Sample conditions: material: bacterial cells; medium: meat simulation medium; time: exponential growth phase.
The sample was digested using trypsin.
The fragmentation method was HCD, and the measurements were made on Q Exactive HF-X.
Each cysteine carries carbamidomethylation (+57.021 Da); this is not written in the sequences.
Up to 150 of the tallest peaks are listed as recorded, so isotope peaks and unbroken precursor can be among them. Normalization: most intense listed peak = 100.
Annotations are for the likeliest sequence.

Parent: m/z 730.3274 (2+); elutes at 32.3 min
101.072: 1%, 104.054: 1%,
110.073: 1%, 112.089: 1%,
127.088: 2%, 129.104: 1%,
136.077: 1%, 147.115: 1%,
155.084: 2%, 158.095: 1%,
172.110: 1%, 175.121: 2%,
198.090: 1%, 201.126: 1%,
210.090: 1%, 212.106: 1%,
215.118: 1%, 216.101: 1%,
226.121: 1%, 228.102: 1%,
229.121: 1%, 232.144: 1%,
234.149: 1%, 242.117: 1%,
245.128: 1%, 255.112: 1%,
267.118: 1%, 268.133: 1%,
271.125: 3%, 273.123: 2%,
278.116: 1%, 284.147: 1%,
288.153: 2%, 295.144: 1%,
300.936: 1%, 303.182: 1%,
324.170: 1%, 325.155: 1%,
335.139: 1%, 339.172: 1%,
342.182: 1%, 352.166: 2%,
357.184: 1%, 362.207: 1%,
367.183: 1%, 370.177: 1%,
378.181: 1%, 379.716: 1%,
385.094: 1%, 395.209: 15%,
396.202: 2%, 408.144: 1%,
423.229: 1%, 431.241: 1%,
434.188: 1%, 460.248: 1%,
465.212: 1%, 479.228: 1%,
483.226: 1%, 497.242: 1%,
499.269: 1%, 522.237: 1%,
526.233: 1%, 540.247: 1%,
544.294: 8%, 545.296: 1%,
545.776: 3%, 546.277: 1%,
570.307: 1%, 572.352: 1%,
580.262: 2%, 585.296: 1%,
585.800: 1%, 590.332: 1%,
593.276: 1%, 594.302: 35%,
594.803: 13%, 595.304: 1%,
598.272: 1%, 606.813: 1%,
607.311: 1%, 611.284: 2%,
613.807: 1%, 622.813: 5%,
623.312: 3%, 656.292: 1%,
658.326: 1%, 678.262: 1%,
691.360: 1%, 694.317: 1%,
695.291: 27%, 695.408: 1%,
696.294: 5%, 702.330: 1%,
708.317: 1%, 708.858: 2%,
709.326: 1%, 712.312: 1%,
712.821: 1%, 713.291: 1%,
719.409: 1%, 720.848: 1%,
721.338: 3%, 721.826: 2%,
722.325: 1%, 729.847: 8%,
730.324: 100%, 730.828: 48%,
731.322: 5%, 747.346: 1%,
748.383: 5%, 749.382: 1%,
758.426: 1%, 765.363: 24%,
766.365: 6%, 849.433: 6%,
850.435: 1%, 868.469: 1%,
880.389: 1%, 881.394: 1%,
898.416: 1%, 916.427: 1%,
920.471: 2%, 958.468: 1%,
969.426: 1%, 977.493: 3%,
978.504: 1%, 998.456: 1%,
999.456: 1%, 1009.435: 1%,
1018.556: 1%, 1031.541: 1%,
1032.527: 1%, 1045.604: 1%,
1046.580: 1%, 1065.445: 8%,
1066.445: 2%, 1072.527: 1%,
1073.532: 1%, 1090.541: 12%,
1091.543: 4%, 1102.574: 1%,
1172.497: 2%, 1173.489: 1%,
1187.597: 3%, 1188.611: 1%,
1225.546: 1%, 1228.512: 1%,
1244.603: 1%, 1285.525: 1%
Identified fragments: 175.12 = y1, 232.14 = y2, 395.21 = y3, 765.36 = y7, 880.39 = y8, 1009.44 = y9, 1172.50 = y10, 288.15 = b2, 580.26 = b4, 695.29 = b5, 1065.45 = b9, 1228.51 = b10, 1285.53 = b11, 158.10 = y1-NH3, 215.12 = y2-NH3, 378.18 = y3-NH3, 747.35 = y7-H2O, 656.29 = y11-NH3(2+), 271.13 = b2-NH3, 434.19 = b3-NH3, 678.26 = b5-NH3, 730.32 = precursor(2+), 408.14 = int(YED), 104.05 = imm M, 112.09 = imm R-NH3, 136.08 = imm Y, 696.29 = b5 iso1, 730.83 = precursor(2+) iso1, 766.37 = y7 iso1, 881.39 = y8 iso1, 1066.45 = b9 iso1
Hits:
  MRYEDPTGDYGR, probability 99%
Mods: none | Calculated monoisotopic mass: 1458.6198 Da | Mass error: +14.0 ppm | Order not shown by the fragments: M1-R2, P6-D9
Further peaks fit a co-eluting peptide: VEQAYNAIAHGTGK (2+, m/z 729.88): 147.12 = y1, 229.12 = b2, 357.18 = b3, 362.21 = y4, 499.27 = y5, 570.31 = y6, 868.47 = y9, 1031.54 = y10, 1102.57 = y11